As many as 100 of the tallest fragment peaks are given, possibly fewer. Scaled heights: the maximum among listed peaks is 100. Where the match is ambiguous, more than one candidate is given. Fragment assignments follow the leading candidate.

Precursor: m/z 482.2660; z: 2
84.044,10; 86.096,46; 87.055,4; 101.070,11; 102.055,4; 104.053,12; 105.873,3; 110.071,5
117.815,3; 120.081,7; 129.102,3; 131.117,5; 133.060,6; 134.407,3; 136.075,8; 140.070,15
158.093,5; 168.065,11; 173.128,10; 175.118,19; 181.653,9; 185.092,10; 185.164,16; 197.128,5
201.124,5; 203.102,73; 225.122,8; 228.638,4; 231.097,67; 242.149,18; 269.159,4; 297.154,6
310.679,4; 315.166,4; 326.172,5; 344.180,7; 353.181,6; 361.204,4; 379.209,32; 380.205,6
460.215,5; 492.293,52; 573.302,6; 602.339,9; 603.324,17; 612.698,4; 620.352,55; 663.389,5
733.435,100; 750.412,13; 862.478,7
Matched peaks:
175.118,y1 +R
379.209,y3 +GF
492.293,y4 +L
620.352,y5 +Q
310.679,y5++
733.435,y6 +L
862.478,y7 +E
231.097,b2 +TE
344.180,b3 +L
158.093,y1-NH3
603.324,y5-NH3
326.172,b3-H2O
203.102,a2
242.149,internal LQ
84.044,imm E-H2O
86.096,imm L/I
101.070,imm Q
102.055,imm E
120.081,imm F
Best match: TELQLGFR
Assignment confidence: very strong
Mods: none
Calculated mass: 962.5185 Da
Mass error: -1.1 ppm
Share of listed intensity explained: 71%
Bond coverage: 6 of 7
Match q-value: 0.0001
Residues whose order the peaks leave open: G6-F7

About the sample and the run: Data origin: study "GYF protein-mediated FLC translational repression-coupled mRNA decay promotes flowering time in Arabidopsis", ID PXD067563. The biological material was derived from Arabidopsis thaliana. The sample: material: seedlings; time: 1 week old; genotype: wild type; treatment: GFP-Trap pull-down; extract: GFP-Trap immunoprecipitate, on-bead digest. Digestion: trypsin. How were the spectra acquired? On Orbitrap Eclipse, using HCD.